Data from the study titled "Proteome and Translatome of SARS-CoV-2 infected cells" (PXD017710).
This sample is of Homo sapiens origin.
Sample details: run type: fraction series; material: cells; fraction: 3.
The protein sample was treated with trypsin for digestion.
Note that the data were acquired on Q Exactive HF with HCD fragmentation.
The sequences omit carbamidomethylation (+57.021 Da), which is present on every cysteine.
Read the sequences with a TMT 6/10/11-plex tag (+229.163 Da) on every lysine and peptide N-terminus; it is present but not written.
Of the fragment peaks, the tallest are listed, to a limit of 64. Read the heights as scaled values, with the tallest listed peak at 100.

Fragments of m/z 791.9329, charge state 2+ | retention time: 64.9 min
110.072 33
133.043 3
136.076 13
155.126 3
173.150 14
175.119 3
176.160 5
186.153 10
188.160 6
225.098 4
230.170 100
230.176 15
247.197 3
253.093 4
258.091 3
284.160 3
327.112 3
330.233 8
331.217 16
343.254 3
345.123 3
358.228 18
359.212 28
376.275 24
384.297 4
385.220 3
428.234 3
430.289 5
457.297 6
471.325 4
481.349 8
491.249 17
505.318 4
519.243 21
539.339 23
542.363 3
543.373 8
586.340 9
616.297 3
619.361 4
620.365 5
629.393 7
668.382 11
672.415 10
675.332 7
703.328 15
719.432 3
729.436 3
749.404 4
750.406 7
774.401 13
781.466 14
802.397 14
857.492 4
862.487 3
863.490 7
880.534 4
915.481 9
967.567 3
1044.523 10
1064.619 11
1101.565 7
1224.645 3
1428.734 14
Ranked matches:
1) ECPSVLEYK (prob. 0.99)
Modifications: only the fixed ones
Calculated monoisotopic mass: 1581.8478 Da
Error: +2.2 ppm
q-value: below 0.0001
Protein match: Phosphoserine aminotransferase (PSAT1, Q9Y617)
Taxon: Homo sapiens
Measured neutral mass: 1581.851 Da
Order not fixed by the main ion series: none
Assigned peaks:
mz,ion
376.275,y1
539.339,y2
668.382,y3
781.466,y4
880.534,y5
967.567,y6
1064.619,y7
1224.645,y8
359.212,b1
519.243,b2
616.297,b3
703.328,b4
802.397,b5
915.481,b6
1044.523,b7
331.217,a1
491.249,a2
675.332,a4
774.401,a5
284.160,int. PSV
327.112,int. CPS-H2O
345.123,int. CPS
133.043,imm. C(cam)
136.076,imm. Y
230.170,whole tag
Probably co-isolated: QVEYLVNEK [z=2] - b2 457.297, y2 505.318, b3 586.340, y3 619.361, b4 749.404, b5 862.487